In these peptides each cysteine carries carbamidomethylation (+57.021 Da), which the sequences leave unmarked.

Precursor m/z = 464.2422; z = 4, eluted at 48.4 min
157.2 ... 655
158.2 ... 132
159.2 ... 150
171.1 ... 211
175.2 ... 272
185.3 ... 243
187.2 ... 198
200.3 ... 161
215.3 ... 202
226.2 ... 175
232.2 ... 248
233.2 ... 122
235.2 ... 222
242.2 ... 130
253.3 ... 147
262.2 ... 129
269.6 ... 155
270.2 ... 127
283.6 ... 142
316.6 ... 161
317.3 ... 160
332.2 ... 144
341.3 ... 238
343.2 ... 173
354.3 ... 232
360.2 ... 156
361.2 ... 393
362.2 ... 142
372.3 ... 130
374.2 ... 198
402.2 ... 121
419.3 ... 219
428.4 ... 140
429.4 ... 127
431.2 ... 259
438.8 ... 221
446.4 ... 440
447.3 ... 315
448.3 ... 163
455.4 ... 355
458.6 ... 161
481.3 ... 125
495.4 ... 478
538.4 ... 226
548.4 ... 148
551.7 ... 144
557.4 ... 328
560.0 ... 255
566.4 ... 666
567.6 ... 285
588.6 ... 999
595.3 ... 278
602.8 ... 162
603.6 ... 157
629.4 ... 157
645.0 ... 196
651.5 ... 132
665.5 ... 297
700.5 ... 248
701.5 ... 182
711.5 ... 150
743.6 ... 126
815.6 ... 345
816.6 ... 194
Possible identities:
1) ALRPQLGELEDRDEGR: confident, 99%
Theoretical neutral mass: 1852.9391 Da | Mass error: +0.3 ppm | Share of listed intensity explained: 40% | Cleavages seen: 9 of 15 | Protein: Uncharacterized protein (DR_0291, Q9RXL9) | Precursor neutral mass: 1852.940 Da
Annotated peaks:
157.2 ... 655 [a2+ or y1-H2O+]
158.2 ... 132 [unassigned]
159.2 ... 150 [unassigned]
171.1 ... 211 [unassigned]
175.2 ... 272 [y1+]
185.3 ... 243 [b2+]
187.2 ... 198 [unassigned]
200.3 ... 161 [unassigned]
215.3 ... 202 [unassigned]
226.2 ... 175 [unassigned]
232.2 ... 248 [y2+]
233.2 ... 122 [unassigned]
235.2 ... 222 [unassigned]
242.2 ... 130 [unassigned]
253.3 ... 147 [unassigned]
262.2 ... 129 [unassigned]
269.6 ... 155 [unassigned]
270.2 ... 127 [unassigned]
283.6 ... 142 [unassigned]
316.6 ... 161 [unassigned]
317.3 ... 160 [unassigned]
332.2 ... 144 [unassigned]
341.3 ... 238 [b3+]
343.2 ... 173 [y3-H2O+]
354.3 ... 232 [unassigned]
360.2 ... 156 [unassigned]
361.2 ... 393 [y3+]
362.2 ... 142 [unassigned]
372.3 ... 130 [unassigned]
374.2 ... 198 [unassigned]
402.2 ... 121 [unassigned]
419.3 ... 219 [unassigned]
428.4 ... 140 [unassigned]
429.4 ... 127 [unassigned]
431.2 ... 259 [unassigned]
438.8 ... 221 [unassigned]
446.4 ... 440 [unassigned]
447.3 ... 315 [unassigned]
448.3 ... 163 [unassigned]
455.4 ... 355 [unassigned]
458.6 ... 161 [unassigned]
481.3 ... 125 [unassigned]
495.4 ... 478 [y8++]
538.4 ... 226 [a5+]
548.4 ... 148 [b5-H2O+]
551.7 ... 144 [unassigned]
557.4 ... 328 [y14+++]
560.0 ... 255 [y9++]
566.4 ... 666 [b5+]
567.6 ... 285 [b5+ isotope]
588.6 ... 999 [y10++]
595.3 ... 278 [unassigned]
602.8 ... 162 [unassigned]
603.6 ... 157 [unassigned]
629.4 ... 157 [unassigned]
645.0 ... 196 [y11++]
651.5 ... 132 [a6+]
665.5 ... 297 [unassigned]
700.5 ... 248 [unassigned]
701.5 ... 182 [unassigned]
711.5 ... 150 [unassigned]
743.6 ... 126 [unassigned]
815.6 ... 345 [unassigned]
816.6 ... 194 [unassigned]

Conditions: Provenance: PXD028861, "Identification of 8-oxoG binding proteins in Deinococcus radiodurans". Sample species: Deinococcus radiodurans R1 = ATCC 13939 = DSM 20539. Sample details: strain: R1 (ATCC 13939); material: whole-cell lysate; genotype: wild type; treatment: 8-oxoG-modified RNA bait; medium: TGY; time: harvested at OD600 0.8; extract: RNA affinity pull-down eluate. The digest was prepared with trypsin. Which fragmentation method? HCD. Fragment m/z values are accurate only to about 0.5.